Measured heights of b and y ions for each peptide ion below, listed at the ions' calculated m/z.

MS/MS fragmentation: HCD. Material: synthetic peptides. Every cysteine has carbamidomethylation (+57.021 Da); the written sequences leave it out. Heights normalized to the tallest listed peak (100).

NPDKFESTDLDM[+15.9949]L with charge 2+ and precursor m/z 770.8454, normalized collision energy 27
132.102 (4) = y1+
212.103 (20) = b2+
279.137 (100) = y2+
327.130 (10) = b3+
394.164 (61) = y3+
455.225 (20) = b4+
507.248 (15) = y4+
517.725 (20) = b9++
602.293 (24) = b5+
622.275 (10) = y5+
631.780 (92) = b11++
665.298 (3) = y11++
705.298 (31) = b12++
713.824 (25) = y12++
723.323 (8) = y6+
731.336 (48) = b6+
810.355 (13) = y7+
818.368 (13) = b7+
919.416 (13) = b8+
939.398 (3) = y8+
1034.443 (32) = b9+
1086.466 (4) = y9+
1147.527 (30) = b10+
1214.561 (7) = y10+
1262.554 (50) = b11+
1329.588 (5) = y11+
1409.589 (4) = b12+

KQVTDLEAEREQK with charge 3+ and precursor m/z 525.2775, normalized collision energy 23
501.764 (33) = y8++
650.331 (33) = b11++
659.336 (33) = y11++
723.365 (100) = y12++

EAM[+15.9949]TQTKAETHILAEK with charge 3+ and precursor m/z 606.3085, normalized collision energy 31
147.113 (85) = y1+
201.087 (23) = b2+
276.155 (27) = y2+
347.193 (35) = y3+
348.122 (17) = b3+
355.713 (36) = y6++
406.237 (43) = y7++
460.277 (58) = y4+
470.759 (6) = y8++
506.277 (17) = y9++
570.325 (30) = y10++
573.361 (39) = y5+
620.848 (62) = y11++
622.782 (12) = b11++
679.324 (14) = b12++
684.878 (16) = y12++
710.420 (22) = y6+
735.402 (100) = y13++
771.385 (12) = b14++
808.919 (41) = y14++
811.467 (26) = y7+
835.906 (9) = b15++
844.438 (13) = y15++
877.408 (6) = b8+
940.510 (14) = y8+
1006.451 (7) = b9+
1011.547 (33) = y9+
1107.499 (6) = b10+
1240.690 (8) = y11+

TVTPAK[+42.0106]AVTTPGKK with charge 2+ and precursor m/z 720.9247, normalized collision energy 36
147.113 (7) = y1+
201.123 (89) = b2+
302.171 (25) = b3+
429.282 (85) = y4+
486.298 (16) = y9++
521.816 (7) = y10++
530.330 (24) = y5+
570.343 (100) = y11++
620.867 (24) = y12++
631.377 (33) = y6+
711.404 (6) = b7+
730.446 (31) = y7+
801.483 (70) = y8+
971.588 (32) = y9+
1042.625 (27) = y10+
1139.678 (66) = y11+
1240.726 (16) = y12+

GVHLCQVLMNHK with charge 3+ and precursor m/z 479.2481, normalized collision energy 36
147.113 (23) = y1+
157.097 (2) = b2+
284.139 (8) = b5++
284.172 (63) = y2+
294.156 (100) = b3+
321.673 (3) = y5++
348.168 (8) = b6++
398.215 (42) = y3+
407.240 (56) = b4+
529.255 (70) = y4+
567.271 (50) = b5+
642.339 (88) = y5+
695.329 (59) = b6+
741.408 (16) = y6+
794.398 (20) = b7+